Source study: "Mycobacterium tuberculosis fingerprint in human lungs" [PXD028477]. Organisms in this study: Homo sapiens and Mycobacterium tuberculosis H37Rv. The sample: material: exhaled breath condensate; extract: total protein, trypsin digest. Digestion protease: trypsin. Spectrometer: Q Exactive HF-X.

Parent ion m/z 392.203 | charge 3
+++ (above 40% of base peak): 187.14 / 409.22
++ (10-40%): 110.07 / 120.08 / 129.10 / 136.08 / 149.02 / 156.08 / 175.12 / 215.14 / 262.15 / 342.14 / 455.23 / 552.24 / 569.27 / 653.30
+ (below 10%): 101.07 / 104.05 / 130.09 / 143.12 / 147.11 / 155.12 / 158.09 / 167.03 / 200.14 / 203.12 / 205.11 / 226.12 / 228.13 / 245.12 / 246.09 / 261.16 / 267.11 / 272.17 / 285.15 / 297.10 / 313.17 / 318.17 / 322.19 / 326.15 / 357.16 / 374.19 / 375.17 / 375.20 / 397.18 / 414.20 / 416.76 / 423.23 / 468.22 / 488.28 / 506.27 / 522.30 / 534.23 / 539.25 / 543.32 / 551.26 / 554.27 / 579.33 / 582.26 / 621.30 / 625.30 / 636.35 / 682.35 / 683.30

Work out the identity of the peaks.
imm H = 110.07, imm F = 120.08, y1-NH3 = 158.09, y1 = 175.12, y3++ = 205.11, int GGL = 228.13, y2-NH3 = 245.12, y2 = 262.15, b3 = 326.15, b4 = 397.18, y3 = 409.22, b5 = 468.22, y4 = 522.30, b6 = 539.25, y5 = 579.33, a8 = 625.30, y6 = 636.35, b8 = 653.30

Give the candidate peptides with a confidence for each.
1. STHAAAGGLFSR	confident, 99%

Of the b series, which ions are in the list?
b3, b4, b5, b6 and b8.

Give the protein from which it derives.
Chaperone protein DnaJ 2 (dnaJ2, P9WNV7, Mycobacterium tuberculosis), residues 363 to 374.

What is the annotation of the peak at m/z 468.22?
m/z 468.22 corresponds to b5, i.e. the first 5 residues (STHAA), charge 1+.